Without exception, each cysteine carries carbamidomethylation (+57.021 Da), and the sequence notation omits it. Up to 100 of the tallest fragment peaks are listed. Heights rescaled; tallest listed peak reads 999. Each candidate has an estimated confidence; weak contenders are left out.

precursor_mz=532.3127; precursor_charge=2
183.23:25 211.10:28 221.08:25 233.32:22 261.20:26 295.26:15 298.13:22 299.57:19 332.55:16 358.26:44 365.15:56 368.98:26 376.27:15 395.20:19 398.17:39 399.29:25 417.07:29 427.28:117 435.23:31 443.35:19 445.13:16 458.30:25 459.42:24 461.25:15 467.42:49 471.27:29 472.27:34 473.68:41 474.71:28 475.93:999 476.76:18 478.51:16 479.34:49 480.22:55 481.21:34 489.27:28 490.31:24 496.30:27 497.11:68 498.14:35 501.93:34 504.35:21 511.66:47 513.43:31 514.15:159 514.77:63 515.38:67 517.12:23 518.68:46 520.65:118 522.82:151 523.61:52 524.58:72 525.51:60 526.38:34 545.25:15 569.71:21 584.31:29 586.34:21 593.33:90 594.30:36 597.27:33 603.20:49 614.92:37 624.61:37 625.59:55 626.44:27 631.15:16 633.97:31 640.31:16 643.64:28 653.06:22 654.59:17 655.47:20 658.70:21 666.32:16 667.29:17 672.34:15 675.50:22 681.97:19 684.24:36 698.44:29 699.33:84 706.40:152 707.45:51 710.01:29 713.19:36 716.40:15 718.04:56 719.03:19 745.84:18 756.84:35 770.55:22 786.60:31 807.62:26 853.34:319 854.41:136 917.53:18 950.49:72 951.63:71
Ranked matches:
1. LPFLIDAFK 0.99
Chemical formula: C54H82N10O12 | Precursor mass error: -0.5 ppm | Explained intensity: 44% | Bonds covered: 6 of 8 | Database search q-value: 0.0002 | Taxon: Ceratopteris richardii | Precursor neutral mass: 1062.611 Da | Order taken from the database: A7-K9
Peak identities: [(475.93, "y(8)++"), (853.34, "y(7)"), (706.40, "y(6)"), (854.41, "y(7) 13C"), (427.28, "y(7)++"), (593.33, "y(5)"), (699.33, "b(6)"), (950.49, "y(8)"), (365.15, "y(3)"), (480.22, "y(4)"), (707.45, "y(6) 13C"), (358.26, "b(3)"), (594.30, "y(5) 13C"), (471.27, "b(4)"), (584.31, "b(5)"), (211.10, "b(2)")]

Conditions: Sample from Ceratopteris richardii. The proteins had been digested by trypsin. Spectrometer: Orbitrap Fusion. Expect fragment mass errors of up to 0.5 m/z.